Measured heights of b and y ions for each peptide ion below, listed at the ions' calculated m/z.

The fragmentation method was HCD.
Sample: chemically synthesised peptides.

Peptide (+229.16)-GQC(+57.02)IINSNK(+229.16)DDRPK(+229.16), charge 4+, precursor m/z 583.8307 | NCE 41
237.17=4 <y2^2+> | 287.19=4 <b1> | 315.22=54 <y3^2+>
372.73=100 <y4^2+> | 376.28=23 <y1> | 415.25=20 <b2>
473.33=50 <y2> | 575.28=52 <b3> | 620.66=10 <b12^3+>
629.43=10 <y3> | 682.71=4 <y13^3+> | 688.36=27 <b4>
744.46=5 <y4> | 766.43=20 <y9^2+> | 794.93=54 <b10^2+>
801.45=10 <b5> | 822.98=15 <y10^2+> | 852.44=12 <b11^2+>
915.49=4 <b6> | 1002.52=4 <b7>

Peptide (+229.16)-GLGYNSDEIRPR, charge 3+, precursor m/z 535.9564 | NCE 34
175.12=16 <y1> | 214.64=3 <y3^2+> | 271.18=87 <y4^2+>
272.17=40 <y2> | 287.19=7 <b1> | 335.70=100 <y5^2+>
393.22=8 <y6^2+> | 400.28=12 <b2> | 428.27=5 <y3>
436.73=10 <y7^2+> | 457.30=64 <b3> | 493.75=7 <y8^2+>
541.36=9 <y4> | 575.29=2 <y9^2+> | 603.80=13 <y10^2+>
620.36=51 <b4> | 660.34=9 <y11^2+> | 667.85=23 <b10^2+>
670.40=10 <y5> | 716.38=16 <b11^2+> | 734.40=21 <b5>
785.43=4 <y6> | 821.44=4 <b6> | 872.46=4 <y7>
936.46=35 <b7> | 1065.51=18 <b8> | 1178.59=2 <b9>

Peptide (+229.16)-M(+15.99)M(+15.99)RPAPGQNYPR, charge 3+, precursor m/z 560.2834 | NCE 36
175.12=24 <y1> | 272.17=16 <y2> | 340.67=9 <b3^2+>
377.21=7 <b1> | 416.21=48 <y7^2+> | 424.72=5 <b5^2+>
435.24=8 <y3> | 451.73=1 <y8^2+> | 549.28=12 <y4>
565.79=6 <b8^2+> | 578.30=23 <y10^2+> | 622.81=15 <b9^2+>
651.82=14 <y11^2+> | 677.34=8 <y5> | 680.34=3 <b3>
704.34=3 <b10^2+> | 734.36=25 <y6> | 831.41=100 <y7>
902.45=7 <y8> | 999.50=61 <y9>

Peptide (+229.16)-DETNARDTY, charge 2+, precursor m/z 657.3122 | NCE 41
182.08=18 <y1> | 283.13=9 <y2> | 345.20=44 <b1>
398.16=3 <y3> | 458.74=22 <b6^2+> | 474.24=49 <b2>
516.25=43 <b7^2+> | 554.26=12 <y4> | 566.78=5 <b8^2+>
575.29=52 <b3> | 625.29=15 <y5> | 689.33=100 <b4>
739.34=9 <y6> | 760.37=56 <b5> | 840.38=32 <y7>
969.43=72 <y8>

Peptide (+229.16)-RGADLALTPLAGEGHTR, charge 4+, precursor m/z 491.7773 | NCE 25
175.12=2 <y1> | 235.63=5 <y4^2+> | 276.17=2 <y2>
300.15=2 <y5^2+> | 315.18=16 <b4^2+> | 328.66=11 <y6^2+>
364.18=16 <y7^2+> | 407.24=7 <b6^2+> | 413.23=5 <y3>
463.78=20 <b7^2+> | 469.25=23 <y9^2+> | 470.25=20 <y4>
514.31=100 <b8^2+> | 519.77=2 <y10^2+> | 562.83=5 <b9^2+>
599.29=9 <y5> | 619.38=45 <b10^2+> | 654.90=11 <b11^2+>
656.31=45 <y6> | 668.37=2 <y13^2+> | 683.41=7 <b12^2+>
727.35=45 <y7> | 747.93=2 <b13^2+> | 840.43=7 <y8>
937.48=7 <y9>